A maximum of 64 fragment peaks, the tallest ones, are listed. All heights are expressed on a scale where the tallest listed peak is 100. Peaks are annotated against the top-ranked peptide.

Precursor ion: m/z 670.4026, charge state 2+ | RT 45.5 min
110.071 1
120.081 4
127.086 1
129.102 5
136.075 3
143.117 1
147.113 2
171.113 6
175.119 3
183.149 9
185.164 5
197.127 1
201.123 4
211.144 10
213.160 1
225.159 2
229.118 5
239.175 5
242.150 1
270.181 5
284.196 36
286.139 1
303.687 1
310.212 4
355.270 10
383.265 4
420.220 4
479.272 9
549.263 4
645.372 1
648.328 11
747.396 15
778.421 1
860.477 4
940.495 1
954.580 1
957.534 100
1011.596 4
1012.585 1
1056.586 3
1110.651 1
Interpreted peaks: 957.53 is y9 | 284.20 is b3 | 747.40 is y7 | 648.33 is y6 | 355.27 is a4 | 211.14 is int PI | 479.27 is y9²⁺ | 183.15 is int PI-CO | 171.11 is b2 | 185.16 is int LV-CO | 229.12 is int VE | 270.18 is int GLV | 310.21 is int LVP | 383.27 is b4 | 549.26 is y5 | 201.12 is int VE-CO | 420.22 is y4 | 860.48 is y8 | 175.12 is y1 | 213.16 is int LV | 197.13 is int VP | 143.12 is a2
Sequences that fit:
1) LGLVPIVVETSGR [firm, 99%]
Modifications: none | Chemical formula: C60H106N16O18 | Calculated monoisotopic mass: 1338.7871 Da | Precursor error: +2.6 ppm | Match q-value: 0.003 | Precursor neutral mass: 1338.791 Da | Order taken from the database: L1-G2, T10-G12

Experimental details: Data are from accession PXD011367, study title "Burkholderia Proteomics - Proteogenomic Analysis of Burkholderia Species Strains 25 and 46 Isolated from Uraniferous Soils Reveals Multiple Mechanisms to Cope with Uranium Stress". Derived from Burkholderia sp. H5.7(2011). Recorded for this sample: strain: SRS-46; genome: SAMN08567954; material: cells; treatment: uranyl nitrate; dose: 1000 µM uranium; time: 1 day; medium: 4 M medium with 0.04% yeast extract. Protease used: trypsin. Note that the instrument was Q Exactive.